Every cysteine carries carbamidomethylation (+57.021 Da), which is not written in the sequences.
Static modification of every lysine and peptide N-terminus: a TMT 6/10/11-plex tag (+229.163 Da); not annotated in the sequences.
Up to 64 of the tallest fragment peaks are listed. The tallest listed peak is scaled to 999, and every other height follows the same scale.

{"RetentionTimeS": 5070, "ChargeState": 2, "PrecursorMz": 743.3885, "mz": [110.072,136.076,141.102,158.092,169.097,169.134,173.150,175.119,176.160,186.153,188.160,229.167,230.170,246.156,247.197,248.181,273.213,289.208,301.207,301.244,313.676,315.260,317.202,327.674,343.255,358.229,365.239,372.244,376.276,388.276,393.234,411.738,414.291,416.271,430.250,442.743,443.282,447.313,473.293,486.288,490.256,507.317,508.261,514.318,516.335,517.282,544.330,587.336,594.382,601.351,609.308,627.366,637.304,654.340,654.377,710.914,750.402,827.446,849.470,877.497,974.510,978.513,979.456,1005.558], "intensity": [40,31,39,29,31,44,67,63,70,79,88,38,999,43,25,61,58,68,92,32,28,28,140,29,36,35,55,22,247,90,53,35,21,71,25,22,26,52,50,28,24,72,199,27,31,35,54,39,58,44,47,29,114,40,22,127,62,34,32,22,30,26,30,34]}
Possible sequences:
#1 YDEVGGEMK [99%]
Molecular formula: C59[13C]8H106N12[15N]2O21S; Calculated monoisotopic mass: 1484.7587 Da; Mass error: +2.5 ppm; Measured neutral mass: 1484.762 Da; Residues whose order the peaks leave open: G5-E7
Fragment ions: 136.076 -> immonium Y, 230.170 -> tag ion, 365.239 -> a1, 376.276 -> y1, 393.234 -> b1, 507.317 -> y2, 508.261 -> b2, 609.308 -> a3, 637.304 -> b3, 750.402 -> y5, 849.470 -> y6, 978.513 -> y7, 979.456 -> b7

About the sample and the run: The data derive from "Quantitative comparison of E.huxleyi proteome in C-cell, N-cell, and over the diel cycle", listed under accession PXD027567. The specimen is from Emiliania huxleyi. The digest was prepared with trypsin. Instrument and fragmentation method: Q Exactive HF, HCD.